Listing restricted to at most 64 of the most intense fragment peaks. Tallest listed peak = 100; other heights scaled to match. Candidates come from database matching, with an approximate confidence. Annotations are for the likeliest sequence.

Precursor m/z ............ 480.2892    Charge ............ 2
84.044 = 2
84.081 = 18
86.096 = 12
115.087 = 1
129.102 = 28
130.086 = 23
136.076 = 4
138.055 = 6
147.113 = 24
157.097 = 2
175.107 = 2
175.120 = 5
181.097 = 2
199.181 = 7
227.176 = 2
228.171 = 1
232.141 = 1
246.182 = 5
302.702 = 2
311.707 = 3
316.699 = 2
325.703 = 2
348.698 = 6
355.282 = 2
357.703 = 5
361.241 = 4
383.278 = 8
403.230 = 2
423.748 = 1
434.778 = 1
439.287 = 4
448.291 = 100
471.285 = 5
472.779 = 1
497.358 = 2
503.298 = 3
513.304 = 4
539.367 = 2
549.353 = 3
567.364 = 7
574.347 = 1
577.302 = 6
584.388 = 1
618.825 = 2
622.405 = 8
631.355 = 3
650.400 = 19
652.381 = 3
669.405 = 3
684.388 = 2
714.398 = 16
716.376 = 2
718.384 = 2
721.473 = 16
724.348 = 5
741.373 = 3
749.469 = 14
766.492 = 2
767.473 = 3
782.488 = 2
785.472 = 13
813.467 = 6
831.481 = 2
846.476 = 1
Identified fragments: y1 at 147.11, y2 at 246.18, y5 at 577.30, y7++ at 423.75, b2 at 227.18, b3 at 383.28, b5 at 567.36, b6 at 714.40, b6++ at 357.70, b7 at 813.47, y1-H2O at 129.10, y1-NH3 at 130.09, y2-H2O at 228.17, y5-CH4SO at 513.30, y6-CH4SO at 669.41, y6-NH3 at 716.38, y7-CH4SO at 782.49, b5-H2O at 549.35, b6-CH4SO at 650.40, b6-H2O++ at 348.70, b7-CH4SO at 749.47, a2 at 199.18, a3 at 355.28, a5 at 539.37, a7 at 785.47, precursor-CH4SO++ at 448.29, precursor-H2O++ at 471.29, imm(K-NH3) at 84.08, imm(L/I) at 86.10
Plausible peptides:
  LLRPSM(+15.99)VK (99%)
Mods: oxidation on M6
Calculated monoisotopic mass: 958.5634 Da
Intensity explained: 76%
Bond coverage: 6 of 7
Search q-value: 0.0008
Neutral mass: 958.564 Da

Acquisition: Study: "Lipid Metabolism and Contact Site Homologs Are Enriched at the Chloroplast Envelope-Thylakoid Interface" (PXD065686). Sample from Lathyrus oleraceus. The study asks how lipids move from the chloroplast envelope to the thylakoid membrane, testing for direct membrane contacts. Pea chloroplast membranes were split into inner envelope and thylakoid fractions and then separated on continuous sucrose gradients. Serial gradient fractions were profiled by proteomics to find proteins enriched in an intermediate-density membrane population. Sample details: material: chloroplast membrane fraction; extract: sucrose gradient membrane fraction, in-gel tryptic digest. The digestion used trypsin. Which instrument? Orbitrap Eclipse.